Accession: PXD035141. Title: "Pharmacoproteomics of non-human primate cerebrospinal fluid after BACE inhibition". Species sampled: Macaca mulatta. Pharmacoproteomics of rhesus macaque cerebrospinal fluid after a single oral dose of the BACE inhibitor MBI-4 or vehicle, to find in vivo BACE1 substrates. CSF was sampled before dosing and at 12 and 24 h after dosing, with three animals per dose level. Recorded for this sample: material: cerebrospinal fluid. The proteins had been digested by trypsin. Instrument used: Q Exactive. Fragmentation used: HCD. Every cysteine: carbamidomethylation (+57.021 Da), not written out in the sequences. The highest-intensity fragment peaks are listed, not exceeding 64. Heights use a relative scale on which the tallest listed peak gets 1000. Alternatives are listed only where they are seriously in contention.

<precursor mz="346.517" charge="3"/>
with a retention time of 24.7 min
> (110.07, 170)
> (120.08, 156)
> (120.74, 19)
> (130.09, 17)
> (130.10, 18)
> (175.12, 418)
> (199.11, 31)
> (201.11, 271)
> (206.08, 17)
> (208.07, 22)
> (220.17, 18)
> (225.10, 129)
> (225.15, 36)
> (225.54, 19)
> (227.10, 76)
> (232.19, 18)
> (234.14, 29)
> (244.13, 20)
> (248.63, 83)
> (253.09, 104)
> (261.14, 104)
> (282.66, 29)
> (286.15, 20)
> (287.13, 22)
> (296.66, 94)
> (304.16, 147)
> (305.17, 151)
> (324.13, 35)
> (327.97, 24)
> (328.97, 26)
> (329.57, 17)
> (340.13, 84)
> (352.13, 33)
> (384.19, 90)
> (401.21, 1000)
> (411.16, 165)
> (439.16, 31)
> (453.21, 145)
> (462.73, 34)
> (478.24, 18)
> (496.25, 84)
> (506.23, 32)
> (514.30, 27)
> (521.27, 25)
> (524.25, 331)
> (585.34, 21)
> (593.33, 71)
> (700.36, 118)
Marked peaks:
175.12 → y1 +R
304.16 → y2 +E
401.21 → y3 +P
201.11 → y3++
514.30 → y4 +L
585.34 → y5 +A
700.36 → y6 +D
462.73 → y8++ +SH
453.21 → b4
227.10 → b4++
524.25 → b5 +A
286.15 → y2-H2O
287.13 → y2-NH3
384.19 → y3-NH3
506.23 → b5-H2O
496.25 → a5
225.10 → SH internal
253.09 → HD internal
324.13 → HDA internal
340.13 → SHD internal
411.16 → SHDA internal
110.07 → imm(H)
Peptide matches:
1) LSHDALPER - confident
PTMs: none
Formula: C44H72N14O15
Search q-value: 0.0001
Precursor neutral mass: 1036.529 Da